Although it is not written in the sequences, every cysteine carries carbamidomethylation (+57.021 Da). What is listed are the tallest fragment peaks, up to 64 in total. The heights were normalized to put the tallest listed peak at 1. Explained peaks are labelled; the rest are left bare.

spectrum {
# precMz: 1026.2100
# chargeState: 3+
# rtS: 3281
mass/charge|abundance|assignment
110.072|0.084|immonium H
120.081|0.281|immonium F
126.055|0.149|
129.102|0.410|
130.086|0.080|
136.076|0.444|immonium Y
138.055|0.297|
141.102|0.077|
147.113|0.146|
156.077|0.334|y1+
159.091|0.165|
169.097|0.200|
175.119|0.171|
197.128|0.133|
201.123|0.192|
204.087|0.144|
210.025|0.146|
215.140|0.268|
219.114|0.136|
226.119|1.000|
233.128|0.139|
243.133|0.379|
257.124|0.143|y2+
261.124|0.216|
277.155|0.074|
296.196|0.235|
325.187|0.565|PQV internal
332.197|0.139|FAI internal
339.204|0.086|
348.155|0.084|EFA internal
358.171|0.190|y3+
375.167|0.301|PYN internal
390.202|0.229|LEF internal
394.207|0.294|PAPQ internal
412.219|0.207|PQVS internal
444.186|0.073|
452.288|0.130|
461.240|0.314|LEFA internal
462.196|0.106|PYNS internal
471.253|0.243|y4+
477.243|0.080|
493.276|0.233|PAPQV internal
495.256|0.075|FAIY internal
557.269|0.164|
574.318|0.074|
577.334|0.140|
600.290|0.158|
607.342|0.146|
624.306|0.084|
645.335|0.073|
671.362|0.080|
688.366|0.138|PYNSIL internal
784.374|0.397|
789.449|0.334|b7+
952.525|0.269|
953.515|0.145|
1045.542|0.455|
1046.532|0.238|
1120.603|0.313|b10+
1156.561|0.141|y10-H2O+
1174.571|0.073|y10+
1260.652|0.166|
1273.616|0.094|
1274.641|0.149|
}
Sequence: SKLEFAIYPAPQVSTAVVEPYNSILTTH with an M+1 precursor
P(correct): 90%
Lower-ranked matches: nothing close
Mods: none; Monoisotopic mass: 3074.5965 Da; Share of listed intensity explained: 40%; Neutral mass: 3075.608 Da (M+1 peak)

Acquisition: The sample comes from Homo sapiens. Experimental condition: material: ejaculated spermatozoa. Peptide fragmentation: HCD.